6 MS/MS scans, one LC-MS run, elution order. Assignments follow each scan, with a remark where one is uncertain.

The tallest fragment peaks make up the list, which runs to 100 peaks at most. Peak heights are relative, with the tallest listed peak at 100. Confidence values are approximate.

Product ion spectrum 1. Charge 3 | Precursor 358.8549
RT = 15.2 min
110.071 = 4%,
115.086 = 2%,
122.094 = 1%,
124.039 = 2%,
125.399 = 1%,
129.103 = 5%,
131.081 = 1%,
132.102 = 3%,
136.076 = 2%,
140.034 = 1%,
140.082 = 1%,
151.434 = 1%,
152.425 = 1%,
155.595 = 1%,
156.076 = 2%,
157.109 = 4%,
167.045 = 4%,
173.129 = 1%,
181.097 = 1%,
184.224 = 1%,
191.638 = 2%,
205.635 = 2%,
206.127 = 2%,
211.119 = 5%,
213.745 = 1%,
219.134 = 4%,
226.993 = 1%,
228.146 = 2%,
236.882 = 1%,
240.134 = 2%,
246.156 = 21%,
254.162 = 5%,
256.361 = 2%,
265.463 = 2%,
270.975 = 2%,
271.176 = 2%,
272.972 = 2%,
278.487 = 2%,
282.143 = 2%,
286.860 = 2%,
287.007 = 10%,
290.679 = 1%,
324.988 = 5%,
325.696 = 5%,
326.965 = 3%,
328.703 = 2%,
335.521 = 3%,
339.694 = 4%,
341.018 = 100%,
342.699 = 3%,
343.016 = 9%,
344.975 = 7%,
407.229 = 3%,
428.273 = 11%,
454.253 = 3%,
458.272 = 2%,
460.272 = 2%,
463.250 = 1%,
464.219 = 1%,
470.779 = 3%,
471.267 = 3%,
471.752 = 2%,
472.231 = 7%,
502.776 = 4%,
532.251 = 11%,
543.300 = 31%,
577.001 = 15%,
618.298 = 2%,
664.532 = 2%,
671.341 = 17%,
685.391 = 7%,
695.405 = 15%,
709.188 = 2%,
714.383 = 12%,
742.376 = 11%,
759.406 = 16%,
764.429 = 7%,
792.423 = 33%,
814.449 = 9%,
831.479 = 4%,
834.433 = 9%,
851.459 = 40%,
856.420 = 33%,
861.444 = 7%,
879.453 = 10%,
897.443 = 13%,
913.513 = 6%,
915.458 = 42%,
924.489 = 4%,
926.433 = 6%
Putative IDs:
1. RPRM(+15.99)NANSL, good, 90%
Peak labels:
b7	856.42
b7-64	792.42
b5	671.34
a6	714.38
b6	742.38
b8-64	879.45
b8^2	472.23
b8-17	926.43
b2	254.16
y2	219.13
y1	132.10
b3^2	205.64

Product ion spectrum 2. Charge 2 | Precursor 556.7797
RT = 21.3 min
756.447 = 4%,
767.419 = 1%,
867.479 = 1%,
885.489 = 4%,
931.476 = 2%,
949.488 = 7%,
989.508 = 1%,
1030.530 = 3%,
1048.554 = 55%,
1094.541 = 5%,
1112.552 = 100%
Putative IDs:
1. RPRSSTVM(+15.99)Y, tentative, 60%
Peak labels:
p	1112.55
b8	931.48
b7-17	767.42
b8-64	867.48

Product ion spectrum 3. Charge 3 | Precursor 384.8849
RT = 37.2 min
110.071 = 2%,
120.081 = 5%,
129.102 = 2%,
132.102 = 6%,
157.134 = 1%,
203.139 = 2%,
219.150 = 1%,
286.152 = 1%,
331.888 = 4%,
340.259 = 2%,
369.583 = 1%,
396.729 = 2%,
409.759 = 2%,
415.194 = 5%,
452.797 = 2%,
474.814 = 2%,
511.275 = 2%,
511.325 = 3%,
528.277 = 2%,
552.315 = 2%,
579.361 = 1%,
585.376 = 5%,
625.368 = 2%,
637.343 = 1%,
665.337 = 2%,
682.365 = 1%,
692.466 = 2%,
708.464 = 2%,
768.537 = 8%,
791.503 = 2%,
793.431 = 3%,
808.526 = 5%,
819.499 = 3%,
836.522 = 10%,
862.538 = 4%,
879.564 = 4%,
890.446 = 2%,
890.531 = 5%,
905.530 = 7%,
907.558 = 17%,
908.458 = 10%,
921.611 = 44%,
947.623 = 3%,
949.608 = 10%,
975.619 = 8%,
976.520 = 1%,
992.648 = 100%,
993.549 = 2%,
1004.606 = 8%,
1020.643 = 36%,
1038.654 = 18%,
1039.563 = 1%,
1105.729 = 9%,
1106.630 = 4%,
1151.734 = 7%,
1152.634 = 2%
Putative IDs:
1. REEIHKDLL, good, 90%
Peak labels:
b7	908.46
y1	132.10
b3	415.19
b6	793.43
p	1152.63
b5	665.34
y5	625.37
Imm-H	110.07
b7-18	890.45
b4	528.28
b8^2	511.28
b2	286.15
a5	637.34

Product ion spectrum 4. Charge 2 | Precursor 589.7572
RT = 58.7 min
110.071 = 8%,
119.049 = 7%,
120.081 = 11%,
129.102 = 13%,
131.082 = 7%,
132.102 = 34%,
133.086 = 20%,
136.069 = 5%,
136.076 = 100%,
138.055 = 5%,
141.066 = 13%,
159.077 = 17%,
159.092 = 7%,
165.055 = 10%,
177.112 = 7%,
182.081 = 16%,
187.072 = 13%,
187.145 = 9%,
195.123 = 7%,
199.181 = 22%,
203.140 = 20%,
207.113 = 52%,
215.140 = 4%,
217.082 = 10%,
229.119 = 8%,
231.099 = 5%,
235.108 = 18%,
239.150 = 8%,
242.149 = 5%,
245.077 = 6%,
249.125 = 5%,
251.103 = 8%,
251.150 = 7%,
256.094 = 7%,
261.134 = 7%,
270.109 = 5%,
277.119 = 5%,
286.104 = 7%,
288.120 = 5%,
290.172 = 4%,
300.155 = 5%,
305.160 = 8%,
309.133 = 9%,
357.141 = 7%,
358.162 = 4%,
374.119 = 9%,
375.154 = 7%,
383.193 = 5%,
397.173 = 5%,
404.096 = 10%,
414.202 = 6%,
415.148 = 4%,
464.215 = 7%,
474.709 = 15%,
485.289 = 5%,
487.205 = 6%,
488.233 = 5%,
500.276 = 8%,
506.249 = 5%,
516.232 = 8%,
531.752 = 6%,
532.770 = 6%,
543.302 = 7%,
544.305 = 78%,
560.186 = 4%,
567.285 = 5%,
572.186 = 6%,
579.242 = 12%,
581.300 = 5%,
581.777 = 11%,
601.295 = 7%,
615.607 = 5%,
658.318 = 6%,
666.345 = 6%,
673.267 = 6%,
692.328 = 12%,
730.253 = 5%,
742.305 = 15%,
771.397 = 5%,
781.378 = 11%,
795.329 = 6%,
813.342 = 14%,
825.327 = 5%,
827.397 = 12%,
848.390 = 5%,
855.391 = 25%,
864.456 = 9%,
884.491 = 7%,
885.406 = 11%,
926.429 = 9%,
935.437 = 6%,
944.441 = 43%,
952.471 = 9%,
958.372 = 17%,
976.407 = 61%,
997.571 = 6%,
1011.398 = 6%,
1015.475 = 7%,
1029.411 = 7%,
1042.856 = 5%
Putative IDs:
1. GEIDEETDSAL, good, 90%
Peak labels:
y1	132.10
y2	203.14
b9-18	958.37
a2	159.08
b2	187.07
b10-18	1029.41
b6	673.27
b3	300.16
y5	506.25
y5-18	488.23
b4-18	397.17
y3	290.17

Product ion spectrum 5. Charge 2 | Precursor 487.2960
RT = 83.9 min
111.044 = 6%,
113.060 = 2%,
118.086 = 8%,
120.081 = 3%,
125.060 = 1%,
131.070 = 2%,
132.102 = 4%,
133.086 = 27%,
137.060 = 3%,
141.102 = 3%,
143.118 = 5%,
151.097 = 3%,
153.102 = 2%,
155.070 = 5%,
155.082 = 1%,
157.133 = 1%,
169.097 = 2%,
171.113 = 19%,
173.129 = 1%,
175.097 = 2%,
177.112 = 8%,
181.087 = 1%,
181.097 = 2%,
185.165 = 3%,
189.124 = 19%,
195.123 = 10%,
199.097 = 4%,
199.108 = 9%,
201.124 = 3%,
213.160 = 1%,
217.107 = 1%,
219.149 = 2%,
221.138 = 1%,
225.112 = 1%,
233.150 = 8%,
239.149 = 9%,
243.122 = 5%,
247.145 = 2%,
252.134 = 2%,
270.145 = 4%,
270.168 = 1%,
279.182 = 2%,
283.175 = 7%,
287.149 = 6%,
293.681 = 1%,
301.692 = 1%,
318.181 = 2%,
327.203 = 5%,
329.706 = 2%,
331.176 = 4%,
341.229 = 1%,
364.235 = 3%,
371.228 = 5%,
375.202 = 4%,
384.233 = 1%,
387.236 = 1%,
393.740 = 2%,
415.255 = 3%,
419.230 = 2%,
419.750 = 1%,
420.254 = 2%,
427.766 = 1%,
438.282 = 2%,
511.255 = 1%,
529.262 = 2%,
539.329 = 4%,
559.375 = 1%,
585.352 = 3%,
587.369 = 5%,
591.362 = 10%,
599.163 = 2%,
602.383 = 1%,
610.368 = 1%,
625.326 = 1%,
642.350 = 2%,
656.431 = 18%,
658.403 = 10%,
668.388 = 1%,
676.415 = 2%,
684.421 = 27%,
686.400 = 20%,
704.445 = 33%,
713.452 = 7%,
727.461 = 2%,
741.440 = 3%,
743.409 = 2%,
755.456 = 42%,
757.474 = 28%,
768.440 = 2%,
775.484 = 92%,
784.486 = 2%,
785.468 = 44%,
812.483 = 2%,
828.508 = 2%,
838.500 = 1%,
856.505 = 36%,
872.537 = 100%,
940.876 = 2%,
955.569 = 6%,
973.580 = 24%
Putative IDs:
1. TPALRFVAV, firm, 99%
Peak labels:
y8	872.54
y7	775.48
b7	785.47
b8	856.51
y6	704.45
a7	757.47
int(PALRFV)	684.42
p	973.58
b6	686.40
y2	189.12
a2	171.11
y5	591.36
a6	658.40
b2	199.11
y1	118.09
b5	539.33
b3	270.15
Imm-F	120.08
int(PALRF)	585.35
int(PA-28)	141.10
int(PA)	169.10
a8	828.51
int(PALR)	438.28
b3-18	252.13
int(FV-28)	219.15
b2-18	181.10
int(FVA)	318.18
b7-17	768.44
int(FV)	247.15
b8-18	838.50
b6-18	668.39
b8-18^2	419.75
int(ALR)	341.23
b5^2	270.17
b7-18^2	384.23

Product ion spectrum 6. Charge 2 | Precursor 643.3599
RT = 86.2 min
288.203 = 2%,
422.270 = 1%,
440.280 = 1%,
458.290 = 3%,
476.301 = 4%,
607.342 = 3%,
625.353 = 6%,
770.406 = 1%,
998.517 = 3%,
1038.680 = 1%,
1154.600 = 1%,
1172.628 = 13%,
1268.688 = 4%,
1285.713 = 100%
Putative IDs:
1. RELELELDRL, good, 90%
Peak labels:
p	1285.71
b8	998.52
y2	288.20
b9	1154.60
b6	770.41

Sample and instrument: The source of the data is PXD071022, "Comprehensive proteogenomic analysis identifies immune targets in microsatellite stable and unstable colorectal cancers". Source organism: Homo sapiens. Conditions of this sample: material: primary tumor tissue (colon); clinical group: colorectal adenocarcinoma; extract: HLA class I peptides (W6/32 immunoprecipitation). Sample preparation did not include digestion with a protease. Data acquired on Orbitrap Ascend.